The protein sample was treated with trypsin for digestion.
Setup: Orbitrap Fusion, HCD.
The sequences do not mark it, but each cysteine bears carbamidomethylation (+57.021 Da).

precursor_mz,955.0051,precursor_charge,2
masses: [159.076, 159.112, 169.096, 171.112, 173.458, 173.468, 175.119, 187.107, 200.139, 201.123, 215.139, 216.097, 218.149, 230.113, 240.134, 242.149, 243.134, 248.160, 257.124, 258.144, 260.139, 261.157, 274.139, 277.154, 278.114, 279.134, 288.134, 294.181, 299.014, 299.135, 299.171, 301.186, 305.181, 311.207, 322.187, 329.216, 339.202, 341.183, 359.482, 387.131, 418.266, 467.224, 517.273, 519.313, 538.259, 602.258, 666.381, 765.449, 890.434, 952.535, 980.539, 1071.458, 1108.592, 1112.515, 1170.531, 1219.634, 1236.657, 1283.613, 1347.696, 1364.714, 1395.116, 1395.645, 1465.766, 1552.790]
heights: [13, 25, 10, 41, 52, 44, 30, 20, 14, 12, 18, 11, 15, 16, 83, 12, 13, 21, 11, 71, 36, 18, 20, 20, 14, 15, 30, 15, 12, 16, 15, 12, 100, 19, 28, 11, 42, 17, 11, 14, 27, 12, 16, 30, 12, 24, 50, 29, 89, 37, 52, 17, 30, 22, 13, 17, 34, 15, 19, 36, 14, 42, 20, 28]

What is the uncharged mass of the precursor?
With 1.00728 as the proton mass, (m/z − 1.00728) × 2 = 1907.996 Da.

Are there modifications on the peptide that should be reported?
No modification to report.

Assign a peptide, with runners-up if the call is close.
AVSVSTQQQSQVFTISAK
Reliability: 99%

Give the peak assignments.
{"y3": 305.181, "b3-H2O": 240.134, "b3": 258.144, "y9": 980.539, "y6": 666.381, "b4-H2O": 339.202, "b2": 171.112, "y12": 1364.714, "y11": 1236.657, "y5": 519.313, "y10": 1108.592, "y7": 765.449, "y14": 1552.790, "y4": 418.266, "VS-CO internal": 159.112, "SVS internal": 274.139, "VS internal": 187.107, "y13": 1465.766, "y12-NH3": 1347.696, "TI internal": 215.139, "y11-NH3": 1219.634, "TQ internal": 230.113, "y2": 218.149, "y2-H2O": 200.139, "SA internal": 159.076, "y2-NH3": 201.123, "QQ internal": 257.124, "QS internal": 216.097, "VS-H2O internal": 169.096}